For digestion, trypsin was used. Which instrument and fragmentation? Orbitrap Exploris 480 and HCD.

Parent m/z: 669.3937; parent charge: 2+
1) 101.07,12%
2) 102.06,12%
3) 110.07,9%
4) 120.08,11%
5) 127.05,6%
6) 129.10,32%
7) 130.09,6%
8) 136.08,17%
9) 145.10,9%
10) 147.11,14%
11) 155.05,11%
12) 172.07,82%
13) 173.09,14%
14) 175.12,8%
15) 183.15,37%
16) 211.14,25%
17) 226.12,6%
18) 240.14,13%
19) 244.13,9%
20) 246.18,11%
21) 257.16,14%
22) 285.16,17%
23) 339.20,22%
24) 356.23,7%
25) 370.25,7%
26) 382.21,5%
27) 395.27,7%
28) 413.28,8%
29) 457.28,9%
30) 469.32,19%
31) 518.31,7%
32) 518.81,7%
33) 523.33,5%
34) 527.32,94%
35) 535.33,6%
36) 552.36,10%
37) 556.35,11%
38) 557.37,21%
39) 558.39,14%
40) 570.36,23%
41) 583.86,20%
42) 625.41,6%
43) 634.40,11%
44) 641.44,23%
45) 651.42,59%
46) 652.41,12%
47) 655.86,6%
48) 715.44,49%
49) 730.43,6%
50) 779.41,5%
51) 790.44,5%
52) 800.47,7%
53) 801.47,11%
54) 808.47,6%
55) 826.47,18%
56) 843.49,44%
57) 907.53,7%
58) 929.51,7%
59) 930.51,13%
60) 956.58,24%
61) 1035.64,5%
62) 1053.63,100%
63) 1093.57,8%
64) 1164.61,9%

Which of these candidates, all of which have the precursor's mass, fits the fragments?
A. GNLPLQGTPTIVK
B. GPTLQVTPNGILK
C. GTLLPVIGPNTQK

Select A (GNLPLQGTPTIVK). b and y ions matched in the spectrum: 12 for A, 1 for B and 1 for C.

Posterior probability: 99%
Matched peaks: 101.07 [Imm-Q], 129.10 [y1-H2O], 130.09 [y1-NH3], 147.11 [y1], 155.05 [b2-NH3], 172.07 [b2], 183.15 [internal LP-CO], 211.14 [internal LP], 246.18 [y2], 257.16 [a3], 285.16 [b3], 339.20 [internal PLQ], 382.21 [b4], 518.31 [y10-H2O++], 518.81 [y10-NH3++], 527.32 [y10++], 557.37 [y5], 583.86 [y11++], 715.44 [y7], 826.47 [y8-NH3], 843.49 [y8], 956.58 [y9], 1053.63 [y10]